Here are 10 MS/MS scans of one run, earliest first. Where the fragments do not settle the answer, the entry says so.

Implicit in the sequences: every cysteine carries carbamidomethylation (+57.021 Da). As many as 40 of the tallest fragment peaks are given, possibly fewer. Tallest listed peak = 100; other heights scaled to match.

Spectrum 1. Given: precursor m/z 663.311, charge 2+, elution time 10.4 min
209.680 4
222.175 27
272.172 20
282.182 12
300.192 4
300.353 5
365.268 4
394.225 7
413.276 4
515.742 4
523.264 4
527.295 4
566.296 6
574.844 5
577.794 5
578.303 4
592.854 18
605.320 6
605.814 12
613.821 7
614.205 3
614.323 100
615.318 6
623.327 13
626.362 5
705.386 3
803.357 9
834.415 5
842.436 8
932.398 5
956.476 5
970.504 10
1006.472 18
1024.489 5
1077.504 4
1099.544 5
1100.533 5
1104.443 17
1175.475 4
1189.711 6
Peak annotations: 222.175 -> y2, 394.225 -> y4, 523.264 -> y5, 614.323 -> parent-H3PO4 2+, 705.386 -> b6-H3PO4, 803.357 -> b6, 834.415 -> b7-H3PO4, 932.398 -> b7, 1006.472 -> b9-H3PO4, 1077.504 -> b10-H3PO4, 1104.443 -> b9, 1175.475 -> b10
Proposed peptide: TR[Label:13C(6)]S[Phospho]CLVEGDAK[Label:2H(4)], probability 0.40; else T[Phospho]R[Label:13C(6)]SCLVEGDAK[Label:2H(4)], probability 0.15; else anything else, probability 0.45
The site of the modification is ambiguous.
Measured neutral mass: 1324.607 Da

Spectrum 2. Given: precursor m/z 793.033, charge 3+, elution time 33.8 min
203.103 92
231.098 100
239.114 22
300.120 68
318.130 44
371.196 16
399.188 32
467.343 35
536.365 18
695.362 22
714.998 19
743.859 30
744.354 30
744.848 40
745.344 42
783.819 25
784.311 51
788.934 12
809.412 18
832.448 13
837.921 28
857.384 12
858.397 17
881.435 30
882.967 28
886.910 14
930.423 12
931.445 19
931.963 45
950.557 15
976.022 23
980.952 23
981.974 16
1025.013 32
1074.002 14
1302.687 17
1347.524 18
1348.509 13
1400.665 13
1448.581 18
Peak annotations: 203.103 -> a2, 231.098 -> b2, 300.120 -> b3-H2O, 318.130 -> b3, 399.188 -> b4-H2O, 467.343 -> y4, 536.365 -> y5-H3PO4, 695.362 -> y13-H3PO4 2+, 744.354 -> y13 2+, 809.412 -> y15-H3PO4 2+, 837.921 -> y16-H3PO4 2+, 858.397 -> y15 2+, 881.435 -> y17-H3PO4 2+, 886.910 -> y16 2+, 930.423 -> y17 2+, 931.963 -> y18-H3PO4 2+, 950.557 -> y8, 980.952 -> y18 2+, 1025.013 -> y20-H3PO4 2+, 1074.002 -> y20 2+, 1302.687 -> y12-H3PO4, 1400.665 -> y12
Proposed peptide: TESVTSGPMSPEGS[Phospho]PSK[Label:2H(4)]S[Phospho]PSK[Label:2H(4)]K[Label:2H(4)], probability 0.90
Elemental formula: C91H143[2H]12N25O42P2S; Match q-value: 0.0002; Protein match: Beta-adducin (ADD2, P35612); Measured neutral mass: 2376.077 Da; Stretches of unproven order: T1-E2, P8-M9, P11-S14, P15-S18, P19-K22

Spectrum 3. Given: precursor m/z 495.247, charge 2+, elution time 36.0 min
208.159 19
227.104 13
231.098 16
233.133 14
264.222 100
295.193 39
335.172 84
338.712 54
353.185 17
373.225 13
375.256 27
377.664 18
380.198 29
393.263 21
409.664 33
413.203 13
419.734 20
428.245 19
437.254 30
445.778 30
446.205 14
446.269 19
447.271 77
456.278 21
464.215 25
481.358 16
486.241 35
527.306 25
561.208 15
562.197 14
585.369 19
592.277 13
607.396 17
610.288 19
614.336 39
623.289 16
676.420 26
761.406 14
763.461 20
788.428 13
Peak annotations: 264.222 -> y2, 295.193 -> y5-H2O 2+, 338.712 -> y6-H3PO4 2+, 375.256 -> y3-H2O, 393.263 -> y3, 486.241 -> parent-H2O 2+, 607.396 -> y5, 676.420 -> y6-H3PO4, 763.461 -> y7-H3PO4
Proposed peptide: QSS[Phospho]LTEIK[Label:2H(4)], probability 0.75; else QS[Phospho]SLTEIK[Label:2H(4)], probability 0.20
The site of the modification is ambiguous.
Protein match: Zinc finger-containing ubiquitin peptidase 1 (ZUP1, Q96AP4); Measured neutral mass: 988.479 Da

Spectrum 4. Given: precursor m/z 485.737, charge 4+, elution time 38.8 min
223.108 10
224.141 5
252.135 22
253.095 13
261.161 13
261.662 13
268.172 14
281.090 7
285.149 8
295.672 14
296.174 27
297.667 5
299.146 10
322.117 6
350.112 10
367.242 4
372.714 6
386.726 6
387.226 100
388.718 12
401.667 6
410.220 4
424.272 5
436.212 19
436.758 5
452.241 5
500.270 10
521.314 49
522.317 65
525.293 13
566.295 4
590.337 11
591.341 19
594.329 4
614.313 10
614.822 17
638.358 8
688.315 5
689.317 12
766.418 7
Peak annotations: 410.220 -> y10 3+, 452.241 -> y7 2+, 500.270 -> b6-H3PO4, 566.295 -> y9 2+, 614.313 -> b7-H3PO4, 614.822 -> y10 2+, 638.358 -> y5, 766.418 -> y6
Proposed peptide: GS[Phospho]R[Label:13C(6)]GPGNPLDHQITNER[Label:13C(6)], probability 0.80; else anything else, probability 0.20
Measured neutral mass: 1938.919 Da

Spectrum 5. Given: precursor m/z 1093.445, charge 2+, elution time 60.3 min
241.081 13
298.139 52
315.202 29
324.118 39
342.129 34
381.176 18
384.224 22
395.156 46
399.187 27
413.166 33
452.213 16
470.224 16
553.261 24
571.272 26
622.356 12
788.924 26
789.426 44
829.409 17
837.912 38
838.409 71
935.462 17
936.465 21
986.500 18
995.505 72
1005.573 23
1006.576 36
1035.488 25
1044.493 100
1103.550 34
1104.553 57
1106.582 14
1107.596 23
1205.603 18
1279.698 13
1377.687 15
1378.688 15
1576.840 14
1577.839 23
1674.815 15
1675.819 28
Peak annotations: nothing assigned
Proposed peptide: SEDEDSLEEAGS[Phospho]PAPGPCPR[Label:13C(6)], probability 0.35; else S[Phospho]EDEDSLEEAGSPAPGPCPR[Label:13C(6)], probability 0.10; else anything else, probability 0.55
The site of the modification is ambiguous.
Measured neutral mass: 2184.875 Da

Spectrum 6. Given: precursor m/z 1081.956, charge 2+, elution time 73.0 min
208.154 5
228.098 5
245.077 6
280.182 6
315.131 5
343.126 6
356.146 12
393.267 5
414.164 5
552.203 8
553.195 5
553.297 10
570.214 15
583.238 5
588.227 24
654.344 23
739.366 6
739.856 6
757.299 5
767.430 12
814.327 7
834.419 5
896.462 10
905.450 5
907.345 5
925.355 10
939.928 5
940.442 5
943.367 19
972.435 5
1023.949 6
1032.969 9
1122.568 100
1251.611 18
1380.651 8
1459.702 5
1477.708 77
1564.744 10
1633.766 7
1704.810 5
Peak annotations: 280.182 -> y2, 343.126 -> b4-H2O, 356.146 -> internal PEE, 393.267 -> y3, 414.164 -> b5-H2O, 553.297 -> y4, 588.227 -> b7-H3PO4, 654.344 -> y5, 767.430 -> y6, 814.327 -> b9-H3PO4, 939.928 -> y17-H3PO4 2+, 943.367 -> b10-H3PO4, 1032.969 -> parent-H3PO4 2+, 1122.568 -> y9, 1251.611 -> y10, 1380.651 -> y11, 1459.702 -> y12-H2O, 1477.708 -> y12, 1564.744 -> y13, 1633.766 -> y14-H3PO4, 1704.810 -> y15-H3PO4
Proposed peptide: GESSAS[Phospho]SPEEPEEITCLEK[Label:2H(4)], probability 0.40; else GESS[Phospho]ASSPEEPEEITCLEK[Label:2H(4)], probability 0.35; else GESSASS[Phospho]PEEPEEITCLEK[Label:2H(4)], probability 0.10; else GES[Phospho]SASSPEEPEEITCLEK[Label:2H(4)], probability 0.10
The site of the modification is ambiguous.
Protein match: A-kinase anchor protein 12 (AKAP12, Q02952); Measured neutral mass: 2161.897 Da

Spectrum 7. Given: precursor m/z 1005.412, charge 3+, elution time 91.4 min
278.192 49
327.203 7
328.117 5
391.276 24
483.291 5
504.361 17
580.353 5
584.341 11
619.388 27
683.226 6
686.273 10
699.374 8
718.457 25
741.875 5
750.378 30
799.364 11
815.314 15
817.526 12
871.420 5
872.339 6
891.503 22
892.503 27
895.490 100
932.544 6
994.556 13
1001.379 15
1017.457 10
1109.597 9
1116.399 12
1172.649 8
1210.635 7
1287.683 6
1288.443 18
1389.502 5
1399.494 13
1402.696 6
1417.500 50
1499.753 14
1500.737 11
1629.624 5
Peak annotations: 278.192 -> y2, 328.117 -> internal PDD, 391.276 -> y3, 504.361 -> y4, 619.388 -> y5, 686.273 -> b7, 718.457 -> y6, 750.378 -> y14-H3PO4 2+, 799.364 -> y14 2+, 815.314 -> b8, 817.526 -> y7, 872.339 -> b9, 932.544 -> y8, 1001.379 -> b10, 1116.399 -> b11, 1172.649 -> y11-H3PO4, 1288.443 -> b13, 1389.502 -> a14, 1399.494 -> b14-H2O, 1402.696 -> y13-H3PO4, 1417.500 -> b14, 1499.753 -> y14-H3PO4
Proposed peptide: HSTSGTDEGEDGDEPDDGS[Phospho]NDVVDLLPR[Label:13C(6)], probability 0.99
Elemental formula: C110[13C]6H179N34O58P; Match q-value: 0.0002; Protein match: Cytoskeleton-associated protein 5 (CKAP5, Q14008); Measured neutral mass: 3013.214 Da; Stretches of unproven order: H1-D7, G12-D13, P15-N20, P27-R28

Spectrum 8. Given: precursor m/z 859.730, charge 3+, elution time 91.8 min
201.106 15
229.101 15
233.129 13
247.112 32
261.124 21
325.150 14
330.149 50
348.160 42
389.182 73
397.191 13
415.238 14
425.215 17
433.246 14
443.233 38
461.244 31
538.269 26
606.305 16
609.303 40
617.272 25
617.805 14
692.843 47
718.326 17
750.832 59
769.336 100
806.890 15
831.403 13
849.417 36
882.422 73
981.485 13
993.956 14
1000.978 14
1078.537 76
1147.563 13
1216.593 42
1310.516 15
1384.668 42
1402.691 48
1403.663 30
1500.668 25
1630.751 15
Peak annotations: 229.101 -> b2-H2O, 247.112 -> b2, 261.124 -> y5-NH3 2+, 330.149 -> b3-H2O, 348.160 -> b3, 389.182 -> internal PYQ, 397.191 -> internal PMPA, 433.246 -> a4, 443.233 -> b4-H2O, 461.244 -> b4, 538.269 -> y5, 609.303 -> y6, 617.272 -> internal PYQPM, 617.805 -> y12-H3PO4 2+, 750.832 -> y14 2+, 769.336 -> y7, 831.403 -> b7-H2O, 849.417 -> b7, 882.422 -> y8, 981.485 -> y9, 1078.537 -> y10, 1147.563 -> y11-H3PO4, 1402.691 -> y14-H3PO4, 1500.668 -> y14
Proposed peptide: VM[Oxidation]TIPYQPMPASS[Phospho]PVICAGGQDR[Label:13C(6)], probability 0.95
Elemental formula: C100[13C]6H172N29O37PS3; Protein match: Poly(rC)-binding protein 1 (PCBP1, Q15365); Measured neutral mass: 2576.168 Da; Stretches of unproven order: V1-M2, P5-Q7, P8-M9, P10-S13, G19-R23

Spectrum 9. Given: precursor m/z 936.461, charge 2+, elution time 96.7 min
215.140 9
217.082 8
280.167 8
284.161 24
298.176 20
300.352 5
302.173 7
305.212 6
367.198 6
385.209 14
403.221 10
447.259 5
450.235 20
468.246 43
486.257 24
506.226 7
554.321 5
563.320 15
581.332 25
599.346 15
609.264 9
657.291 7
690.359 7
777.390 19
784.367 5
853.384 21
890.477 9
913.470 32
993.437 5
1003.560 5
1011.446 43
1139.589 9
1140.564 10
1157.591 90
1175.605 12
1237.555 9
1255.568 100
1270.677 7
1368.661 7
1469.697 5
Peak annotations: 215.140 -> internal TL, 284.161 -> b3-H2O, 302.173 -> b3, 305.212 -> y3, 385.209 -> b4-H2O, 403.221 -> b4, 486.257 -> b5-H2O, 506.226 -> y10 2+, 599.346 -> b6-H2O, 657.291 -> y6, 913.470 -> y10-H3PO4, 993.437 -> y10-H2O, 1011.446 -> y10, 1157.591 -> y12-H3PO4, 1237.555 -> y12-H2O, 1255.568 -> y12, 1270.677 -> y13-H3PO4, 1368.661 -> y13, 1469.697 -> y14
Proposed peptide: STLTTLPFPGAEANS[Phospho]PGK[Label:2H(4)], probability 0.90
Elemental formula: C79H123[2H]4N20O30P; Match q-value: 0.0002; Protein match: Macrophage immunometabolism regulator (MACIR, Q96GV9); Measured neutral mass: 1870.907 Da; Stretches of unproven order: S1-L3, P7-F8, P9-E12, A13-S15, P16-K18

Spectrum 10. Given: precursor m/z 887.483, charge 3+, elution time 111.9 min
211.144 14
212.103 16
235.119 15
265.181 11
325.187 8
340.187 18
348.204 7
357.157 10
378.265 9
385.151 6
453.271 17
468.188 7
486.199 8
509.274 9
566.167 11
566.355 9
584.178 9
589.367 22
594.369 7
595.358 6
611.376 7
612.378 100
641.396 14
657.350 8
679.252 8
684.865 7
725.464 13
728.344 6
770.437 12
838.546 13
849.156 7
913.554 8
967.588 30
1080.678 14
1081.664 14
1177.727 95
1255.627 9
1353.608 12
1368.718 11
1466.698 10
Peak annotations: 211.144 -> internal IP, 212.103 -> internal PN, 235.119 -> internal PH, 265.181 -> y2, 325.187 -> internal PNI, 340.187 -> internal PIE, 348.204 -> internal IPH, 378.265 -> y3, 453.271 -> internal IPIE, 509.274 -> internal PSPNI, 566.355 -> internal PIELI, 584.178 -> b5-NH3, 589.367 -> y10 2+, 612.378 -> y5, 725.464 -> y6, 838.546 -> y7, 967.588 -> y8, 1080.678 -> y9, 1177.727 -> y10, 1353.608 -> b12-NH3, 1466.698 -> b13-NH3
Proposed peptide: QGS[Phospho]FTIEK[Label:2H(4)]PSPNIPIELIPHINK[Label:2H(4)], probability 0.45; else QGSFTIEK[Label:2H(4)]PS[Phospho]PNIPIELIPHINK[Label:2H(4)], probability 0.25; else QGSFT[Phospho]IEK[Label:2H(4)]PSPNIPIELIPHINK[Label:2H(4)], probability 0.15
The site of the modification is ambiguous.
Protein match: Centrosomal protein of 170 kDa (CEP170, Q5SW79); Measured neutral mass: 2659.427 Da

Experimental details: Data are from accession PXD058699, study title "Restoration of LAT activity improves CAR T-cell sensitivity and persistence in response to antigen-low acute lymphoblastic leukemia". Organism of origin: Homo sapiens. Sample conditions: strain: Jurkat (CD22BBz CAR clone) co-incubated with NALM6; material: cells; time: 15 min co-incubation; extract: phosphopeptides (TiO2 and Fe-NTA enrichment); fraction: high pH fraction 6. Enzyme: trypsin. The mass spectrometer used was Q Exactive HF-X, with HCD as the fragmentation method.